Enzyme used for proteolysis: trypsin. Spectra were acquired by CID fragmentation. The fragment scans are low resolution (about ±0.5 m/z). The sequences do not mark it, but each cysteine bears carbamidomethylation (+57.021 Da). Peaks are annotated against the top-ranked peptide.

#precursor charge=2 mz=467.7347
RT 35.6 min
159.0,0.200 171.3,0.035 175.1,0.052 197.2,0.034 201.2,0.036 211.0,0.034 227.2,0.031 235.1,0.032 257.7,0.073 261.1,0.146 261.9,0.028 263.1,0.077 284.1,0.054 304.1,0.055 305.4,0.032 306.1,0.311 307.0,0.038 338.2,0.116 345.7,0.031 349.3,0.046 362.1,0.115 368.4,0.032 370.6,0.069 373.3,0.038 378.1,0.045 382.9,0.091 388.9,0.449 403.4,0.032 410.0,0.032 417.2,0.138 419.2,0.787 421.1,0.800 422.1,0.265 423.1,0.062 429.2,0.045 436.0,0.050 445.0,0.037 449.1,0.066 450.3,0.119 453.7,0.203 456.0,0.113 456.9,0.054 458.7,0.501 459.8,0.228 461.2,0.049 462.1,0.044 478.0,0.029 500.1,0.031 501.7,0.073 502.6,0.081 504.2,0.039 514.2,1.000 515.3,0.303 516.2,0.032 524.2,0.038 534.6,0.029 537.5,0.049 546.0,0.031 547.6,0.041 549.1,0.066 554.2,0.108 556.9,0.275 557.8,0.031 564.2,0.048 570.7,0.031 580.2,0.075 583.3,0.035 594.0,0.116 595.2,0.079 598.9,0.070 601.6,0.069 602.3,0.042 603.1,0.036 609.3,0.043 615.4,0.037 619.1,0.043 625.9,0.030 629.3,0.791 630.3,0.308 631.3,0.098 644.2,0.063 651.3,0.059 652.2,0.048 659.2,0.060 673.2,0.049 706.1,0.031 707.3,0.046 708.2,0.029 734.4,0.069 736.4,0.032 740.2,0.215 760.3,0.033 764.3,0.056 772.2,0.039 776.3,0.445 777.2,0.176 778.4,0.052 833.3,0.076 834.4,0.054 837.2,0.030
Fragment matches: b2 at 159.0 | y1 at 175.1 | y2 at 304.1 | b3 at 306.1 | y6++ at 388.9 | y3 at 417.2 | b4 at 421.1 | b4 M+1 at 422.1 | precursor-H2O++ at 458.7 | y4 at 514.2 | y4 M+1 at 515.3 | y5 at 629.3 | y5 M+1 at 630.3 | b6 at 631.3 | b7 at 760.3 | y6 at 776.3 | y6 M+1 at 777.2
Proposed peptide: TGFDPIER - very high, 99%
Calculated mass: 933.4556 Da; Precursor mass error: -0.8 ppm; Share of listed intensity explained: 50%; Bonds covered: 6 of 7; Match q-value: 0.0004; Order not fixed by the main ion series: T1-G2